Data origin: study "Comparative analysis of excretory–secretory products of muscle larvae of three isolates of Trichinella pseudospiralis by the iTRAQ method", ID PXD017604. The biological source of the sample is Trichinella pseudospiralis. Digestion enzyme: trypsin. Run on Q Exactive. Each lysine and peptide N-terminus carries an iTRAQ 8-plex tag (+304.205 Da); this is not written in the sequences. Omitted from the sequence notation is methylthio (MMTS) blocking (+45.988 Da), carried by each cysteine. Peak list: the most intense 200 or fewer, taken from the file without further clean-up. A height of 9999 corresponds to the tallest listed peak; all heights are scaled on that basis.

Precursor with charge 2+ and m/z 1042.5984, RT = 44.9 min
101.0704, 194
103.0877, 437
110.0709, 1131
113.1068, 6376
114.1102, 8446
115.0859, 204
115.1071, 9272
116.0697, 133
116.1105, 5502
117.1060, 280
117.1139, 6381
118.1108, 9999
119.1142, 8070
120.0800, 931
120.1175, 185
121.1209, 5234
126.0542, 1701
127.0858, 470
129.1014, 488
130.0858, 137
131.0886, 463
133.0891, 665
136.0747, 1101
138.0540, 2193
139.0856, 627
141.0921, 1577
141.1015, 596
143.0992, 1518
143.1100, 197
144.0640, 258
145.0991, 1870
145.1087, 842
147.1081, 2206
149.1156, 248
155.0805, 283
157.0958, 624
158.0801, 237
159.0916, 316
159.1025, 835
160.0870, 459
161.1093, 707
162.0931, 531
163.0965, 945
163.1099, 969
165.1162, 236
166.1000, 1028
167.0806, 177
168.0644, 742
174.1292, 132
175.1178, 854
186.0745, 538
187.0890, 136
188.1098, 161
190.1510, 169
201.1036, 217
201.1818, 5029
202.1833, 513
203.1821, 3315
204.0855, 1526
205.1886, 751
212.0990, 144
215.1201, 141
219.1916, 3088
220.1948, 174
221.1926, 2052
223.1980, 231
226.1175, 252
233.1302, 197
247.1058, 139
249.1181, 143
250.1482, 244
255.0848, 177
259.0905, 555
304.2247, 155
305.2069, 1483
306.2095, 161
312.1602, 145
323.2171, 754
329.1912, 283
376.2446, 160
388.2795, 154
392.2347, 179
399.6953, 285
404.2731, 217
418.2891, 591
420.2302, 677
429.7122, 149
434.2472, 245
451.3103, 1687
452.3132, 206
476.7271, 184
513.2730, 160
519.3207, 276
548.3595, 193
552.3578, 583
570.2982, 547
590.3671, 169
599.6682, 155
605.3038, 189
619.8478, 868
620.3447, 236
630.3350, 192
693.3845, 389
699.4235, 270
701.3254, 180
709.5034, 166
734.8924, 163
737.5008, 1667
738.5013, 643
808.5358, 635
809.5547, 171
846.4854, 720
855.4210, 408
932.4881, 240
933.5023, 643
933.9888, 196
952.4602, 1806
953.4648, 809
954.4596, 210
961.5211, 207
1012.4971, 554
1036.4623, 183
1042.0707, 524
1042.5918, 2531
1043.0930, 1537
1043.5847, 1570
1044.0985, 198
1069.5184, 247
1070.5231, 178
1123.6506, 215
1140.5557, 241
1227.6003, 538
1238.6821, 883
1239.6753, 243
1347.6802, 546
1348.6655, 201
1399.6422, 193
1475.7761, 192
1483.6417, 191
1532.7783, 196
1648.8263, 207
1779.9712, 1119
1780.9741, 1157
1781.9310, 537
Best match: KAWEDFFTK (90%)
PTMs: only the fixed ones
Elemental formula: C78[13C]21H150N21[15N]3O24
Backbone bonds with an ion: 7 of 8
Source protein: Myoglobin (GLBB, A0A0V1HP80)
Protein positions: 129-137
Species: Trichinella pseudospiralis
Residues the ladder does not order: W3-E4
Fragment matches: 113.1068 -> reporter ion, 114.1102 -> reporter ion, 115.1071 -> reporter ion, 116.1105 -> reporter ion, 117.1060 -> reporter ion, 117.1139 -> reporter ion, 118.1108 -> reporter ion, 119.1142 -> reporter ion, 120.1175 -> reporter ion, 121.1209 -> reporter ion, 159.0916 -> imm. W, 305.2069 -> intact tag, 306.2095 -> intact tag 13C, 451.3103 -> y1, 452.3132 -> y1 13C, 552.3578 -> y2, 619.8478 -> b5++, 620.3447 -> b5++ 13C, 693.3845 -> b6++, 699.4235 -> y3, 709.5034 -> a1, 737.5008 -> b1, 738.5013 -> b1 13C, 808.5358 -> b2, 846.4854 -> y4, 961.5211 -> y5, 1042.5918 -> precursor++, 1043.0930 -> precursor++ 13C, 1123.6506 -> b4, 1238.6821 -> b5, 1239.6753 -> b5 13C, 1347.6802 -> y8